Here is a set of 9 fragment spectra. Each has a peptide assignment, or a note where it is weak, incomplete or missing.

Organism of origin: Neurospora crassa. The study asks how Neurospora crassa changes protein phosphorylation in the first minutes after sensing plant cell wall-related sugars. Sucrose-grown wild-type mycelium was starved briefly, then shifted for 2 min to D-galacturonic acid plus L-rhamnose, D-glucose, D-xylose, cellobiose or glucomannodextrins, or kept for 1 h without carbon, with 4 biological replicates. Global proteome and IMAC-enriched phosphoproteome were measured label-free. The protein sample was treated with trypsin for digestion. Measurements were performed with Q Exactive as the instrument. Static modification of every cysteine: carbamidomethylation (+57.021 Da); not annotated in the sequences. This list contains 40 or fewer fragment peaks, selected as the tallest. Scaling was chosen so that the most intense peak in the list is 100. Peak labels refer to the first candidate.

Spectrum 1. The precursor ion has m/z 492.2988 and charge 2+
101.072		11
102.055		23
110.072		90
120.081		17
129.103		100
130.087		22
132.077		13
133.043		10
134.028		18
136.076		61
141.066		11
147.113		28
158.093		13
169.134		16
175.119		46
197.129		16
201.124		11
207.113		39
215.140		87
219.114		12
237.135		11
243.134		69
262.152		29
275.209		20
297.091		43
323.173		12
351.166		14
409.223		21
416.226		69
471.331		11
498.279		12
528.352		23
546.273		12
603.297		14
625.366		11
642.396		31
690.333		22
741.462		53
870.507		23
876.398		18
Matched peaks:
y1: 147.113
y2: 275.209
y4: 471.331
y5: 528.352
y6: 642.396
y7: 741.462
y8: 870.507
b2: 243.134
y1-H2O: 129.103
y1-NH3: 130.087
y6-NH3: 625.366
a2: 215.140
imm. E: 102.055
ID: LEVNGPVKK (prob. 0.99)
PTMs: none
Observed mass: 982.583 Da

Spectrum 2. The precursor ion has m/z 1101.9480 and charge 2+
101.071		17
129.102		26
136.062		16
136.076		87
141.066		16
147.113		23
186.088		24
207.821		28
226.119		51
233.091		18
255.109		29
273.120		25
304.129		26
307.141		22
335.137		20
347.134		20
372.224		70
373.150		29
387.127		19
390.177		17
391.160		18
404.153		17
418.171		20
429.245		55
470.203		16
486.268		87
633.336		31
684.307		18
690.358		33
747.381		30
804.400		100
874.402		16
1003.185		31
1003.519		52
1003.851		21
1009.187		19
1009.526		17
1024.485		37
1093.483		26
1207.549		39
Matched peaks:
y1: 147.113
y3: 372.224
y4: 429.245
y5: 486.268
y6: 633.336
y7: 690.358
y8: 747.381
y9: 804.400
y11: 1024.485
b3: 186.088
b4: 273.120
y1-H2O: 129.102
y13-H3PO4: 1207.549
b4-H2O: 255.109
b5-H2O: 418.171
internal PQ: 226.119
internal YGGG: 335.137
imm. Q: 101.071
imm. Y: 136.076
ID: GGASYGGGYQNS[Phospho]GYGGGFGGPQK (prob. 0.99)
PTMs: phosphorylation on S12
Observed mass: 2201.881 Da

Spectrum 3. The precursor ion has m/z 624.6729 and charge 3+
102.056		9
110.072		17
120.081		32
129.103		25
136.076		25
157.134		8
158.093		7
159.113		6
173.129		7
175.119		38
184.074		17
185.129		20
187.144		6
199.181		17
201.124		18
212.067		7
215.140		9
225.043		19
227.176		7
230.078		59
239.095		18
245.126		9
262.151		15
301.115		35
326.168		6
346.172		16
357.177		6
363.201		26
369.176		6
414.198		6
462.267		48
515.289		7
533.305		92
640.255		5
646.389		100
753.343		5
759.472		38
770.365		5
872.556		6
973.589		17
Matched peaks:
y1: 175.119
y2: 262.151
y3: 363.201
y4: 462.267
y5: 533.305
y6: 646.389
y7: 759.472
y8: 872.556
b2: 230.078
b3: 301.115
b4: 414.198
b7: 770.365
y1-NH3: 158.093
y2-NH3: 245.126
y3-NH3: 346.172
y5-H2O: 515.289
b2-H2O: 212.067
b6-NH3: 640.255
b7-NH3: 753.343
internal AL-CO: 157.134
internal VT-CO: 173.129
internal AL: 185.129
internal TL-CO: 187.144
internal LI-CO: 199.181
internal VT: 201.124
internal TL: 215.140
internal LI: 227.176
internal LEN: 357.177
imm. E: 102.056
ID: DNALENLETLILAVTSR (prob. 0.99)
PTMs: none
Observed mass: 1870.997 Da

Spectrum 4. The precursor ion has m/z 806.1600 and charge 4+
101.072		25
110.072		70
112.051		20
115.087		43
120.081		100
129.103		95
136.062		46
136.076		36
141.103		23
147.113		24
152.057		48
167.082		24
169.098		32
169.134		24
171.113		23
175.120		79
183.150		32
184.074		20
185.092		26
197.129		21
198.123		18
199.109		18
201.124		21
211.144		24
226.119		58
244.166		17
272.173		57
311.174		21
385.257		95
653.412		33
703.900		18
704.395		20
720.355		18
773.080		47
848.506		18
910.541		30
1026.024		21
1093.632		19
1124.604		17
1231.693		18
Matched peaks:
y1: 175.120
y3: 385.257
y8: 910.541
y11: 1231.693
y20++: 1026.024
y27++++: 720.355
b2-H2O: 198.123
b2-NH3: 199.109
b8-H3PO4: 848.506
imm. Q: 101.072
imm. H: 110.072
ID: KSKS[Phospho]PPLQPQPATSTSTSSPHSPTVIDPIR (prob. 0.45); or KS[Phospho]KSPPLQPQPATSTSTSSPHSPTVIDPIR (prob. 0.10); or anything else (prob. 0.45)
Observed mass: 3220.611 Da

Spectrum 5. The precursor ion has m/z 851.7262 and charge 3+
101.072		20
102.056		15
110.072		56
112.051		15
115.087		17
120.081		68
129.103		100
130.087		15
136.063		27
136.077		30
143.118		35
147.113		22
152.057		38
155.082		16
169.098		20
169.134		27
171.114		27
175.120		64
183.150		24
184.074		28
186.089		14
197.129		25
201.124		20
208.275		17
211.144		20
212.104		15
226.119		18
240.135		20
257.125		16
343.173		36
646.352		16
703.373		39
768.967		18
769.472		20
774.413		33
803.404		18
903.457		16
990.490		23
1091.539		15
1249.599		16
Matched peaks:
y1: 175.120
y6: 646.352
y7: 703.373
y8: 774.413
y9: 903.457
y10: 990.490
y11: 1091.539
y13: 1249.599
b2-NH3: 169.098
internal AGP: 226.119
imm. E: 102.056
imm. H: 110.072
ID: KGSS[Phospho]VKEGHNEAGTTSEAGPSLSSR (prob. 0.40); or KGS[Phospho]SVKEGHNEAGTTSEAGPSLSSR (prob. 0.40); or KGSSVKEGHNEAGT[Phospho]TSEAGPSLSSR (prob. 0.05)
Observed mass: 2552.157 Da

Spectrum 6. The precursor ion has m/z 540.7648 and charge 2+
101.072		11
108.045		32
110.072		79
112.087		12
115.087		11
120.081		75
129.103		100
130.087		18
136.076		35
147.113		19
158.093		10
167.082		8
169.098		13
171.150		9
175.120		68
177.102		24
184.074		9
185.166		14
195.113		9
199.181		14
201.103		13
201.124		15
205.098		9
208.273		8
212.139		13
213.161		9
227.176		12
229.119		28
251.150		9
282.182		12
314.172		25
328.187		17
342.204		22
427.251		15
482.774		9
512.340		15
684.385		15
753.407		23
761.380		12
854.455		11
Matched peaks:
y1: 175.120
y5: 684.385
y1-NH3: 158.093
y6-H3PO4: 753.407
y7-H3PO4: 854.455
b2-H2O: 212.139
imm. R-NH3: 112.087
imm. F: 120.081
ID: KTS[Phospho]SFFKR (prob. 0.90); or KT[Phospho]SSFFKR (prob. 0.05)
PTMs: phosphorylation on S3
Observed mass: 1079.515 Da

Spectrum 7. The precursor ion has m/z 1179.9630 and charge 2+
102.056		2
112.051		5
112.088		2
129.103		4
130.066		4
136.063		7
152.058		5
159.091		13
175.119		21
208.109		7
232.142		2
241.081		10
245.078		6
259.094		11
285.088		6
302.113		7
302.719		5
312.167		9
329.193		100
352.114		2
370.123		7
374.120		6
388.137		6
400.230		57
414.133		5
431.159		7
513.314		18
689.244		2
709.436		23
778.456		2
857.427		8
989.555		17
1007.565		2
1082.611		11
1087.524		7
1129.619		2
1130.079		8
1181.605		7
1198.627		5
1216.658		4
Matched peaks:
y1: 175.119
y2: 232.142
y3: 329.193
y4: 400.230
y5: 513.314
y7: 709.436
y10: 1087.524
b2: 302.113
b3: 431.159
b5: 689.244
y3-NH3: 312.167
y8-H3PO4: 778.456
y10-H3PO4: 989.555
internal EE-H2O: 241.081
internal DE: 245.078
internal EE: 259.094
internal EEE-H2O: 370.123
internal DEE: 374.120
internal EEE: 388.137
imm. E: 102.056
imm. R-NH3: 112.088
imm. W: 159.091
ID: WDEEEEES[Phospho]SAPNS[Phospho]PVLAPGR (prob. 0.55); or WDEEEEESS[Phospho]APNS[Phospho]PVLAPGR (prob. 0.45)
Observed mass: 2357.911 Da

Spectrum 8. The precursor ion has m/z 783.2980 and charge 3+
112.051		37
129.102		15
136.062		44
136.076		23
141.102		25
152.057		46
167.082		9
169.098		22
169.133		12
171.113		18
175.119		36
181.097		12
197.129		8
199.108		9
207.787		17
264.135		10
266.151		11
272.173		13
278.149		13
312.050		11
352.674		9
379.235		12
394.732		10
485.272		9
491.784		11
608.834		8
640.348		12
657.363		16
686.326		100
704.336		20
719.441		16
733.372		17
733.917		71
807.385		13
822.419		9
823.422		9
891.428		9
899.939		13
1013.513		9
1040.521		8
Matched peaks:
y1: 175.119
y6: 704.336
y6++: 352.674
y6-H2O: 686.326
imm. Y: 136.076
ID: GSSS[Phospho]NMYQGGGGSGAVS[Phospho]PVDM[Oxidation]AR (prob. 0.15); or GSSSNMYQGGGGS[Phospho]GAVS[Phospho]PVDM[Oxidation]AR (prob. 0.10); or GSS[Phospho]SNMYQGGGGSGAVS[Phospho]PVDM[Oxidation]AR (prob. 0.10); or GS[Phospho]SSNMYQGGGGSGAVS[Phospho]PVDM[Oxidation]AR (prob. 0.10); or anything else (prob. 0.55)
Observed mass: 2346.872 Da

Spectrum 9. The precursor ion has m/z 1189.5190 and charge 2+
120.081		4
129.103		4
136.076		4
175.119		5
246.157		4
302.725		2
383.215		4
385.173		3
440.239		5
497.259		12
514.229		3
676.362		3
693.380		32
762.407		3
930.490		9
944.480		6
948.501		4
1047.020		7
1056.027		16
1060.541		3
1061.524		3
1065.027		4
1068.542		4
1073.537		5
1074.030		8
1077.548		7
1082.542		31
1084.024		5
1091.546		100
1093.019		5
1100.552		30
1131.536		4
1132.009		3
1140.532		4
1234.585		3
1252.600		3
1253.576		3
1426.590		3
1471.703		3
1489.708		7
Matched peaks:
y2: 246.157
y3: 383.215
y4: 440.239
y5: 497.259
y7: 693.380
y14: 1471.703
y7-NH3: 676.362
y8-H3PO4: 762.407
y10-H3PO4: 930.490
b4-H3PO4: 385.173
b11-H3PO4: 1252.600
precursor-H3PO4++: 1140.532
imm. F: 120.081
imm. Y: 136.076
ID: ESVS[Phospho]FYNTVSRPAS[Phospho]PVGGHRA (prob. 0.35); or ES[Phospho]VSFYNTVSRPAS[Phospho]PVGGHRA (prob. 0.25); or ESVSFYNTVS[Phospho]RPAS[Phospho]PVGGHRA (prob. 0.15); or ESVSFYNT[Phospho]VSRPAS[Phospho]PVGGHRA (prob. 0.05); or anything else (prob. 0.20)
Observed mass: 2377.023 Da